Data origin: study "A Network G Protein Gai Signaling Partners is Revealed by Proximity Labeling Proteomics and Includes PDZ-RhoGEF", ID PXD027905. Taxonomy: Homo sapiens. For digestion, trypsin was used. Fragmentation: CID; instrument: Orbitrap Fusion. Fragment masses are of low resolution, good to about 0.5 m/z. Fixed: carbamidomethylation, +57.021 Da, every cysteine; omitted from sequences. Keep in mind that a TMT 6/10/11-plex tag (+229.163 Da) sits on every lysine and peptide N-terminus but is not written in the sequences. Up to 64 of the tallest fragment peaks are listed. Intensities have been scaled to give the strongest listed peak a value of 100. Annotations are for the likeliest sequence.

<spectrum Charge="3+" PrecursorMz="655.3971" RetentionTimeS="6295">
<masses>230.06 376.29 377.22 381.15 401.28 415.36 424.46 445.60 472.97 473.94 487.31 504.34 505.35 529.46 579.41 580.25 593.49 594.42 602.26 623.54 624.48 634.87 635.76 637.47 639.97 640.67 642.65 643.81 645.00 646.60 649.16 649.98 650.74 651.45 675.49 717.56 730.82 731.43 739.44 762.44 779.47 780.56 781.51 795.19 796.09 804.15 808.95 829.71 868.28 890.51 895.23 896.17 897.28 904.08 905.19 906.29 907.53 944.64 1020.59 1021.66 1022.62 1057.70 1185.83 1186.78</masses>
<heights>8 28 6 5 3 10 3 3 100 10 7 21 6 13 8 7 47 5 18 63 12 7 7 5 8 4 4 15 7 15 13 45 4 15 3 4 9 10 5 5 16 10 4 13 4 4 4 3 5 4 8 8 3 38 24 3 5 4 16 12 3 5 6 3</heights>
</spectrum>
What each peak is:
mz,ion
376.29,y1
377.22,y1 13C
415.36,b3^2+
472.97,b4^2+
487.31,y2-NH3
504.34,y2
505.35,y2 13C
529.46,b5^2+
593.49,b6^2+
651.45,y3
730.82,b8^2+
762.44,y4-NH3
779.47,y4
780.56,y4 13C
795.19,b9^2+
890.51,y5-NH3
907.53,y5
944.64,b4
1020.59,y6
1021.66,y6 13C
1057.70,b5
1185.83,b6
1186.78,b6 13C
Candidate: KLEDLQQFQK
Confidence: near certain, 99%
Chemical formula: C81[13C]12H153N18[15N]3O24 | Matched intensity: 47% | Backbone bonds with an ion: 7 of 9 | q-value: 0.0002 | Protein match: YEATS domain-containing protein 2 (YEATS2, Q9ULM3) | Organism: Homo sapiens | Measured neutral mass: 1963.169 Da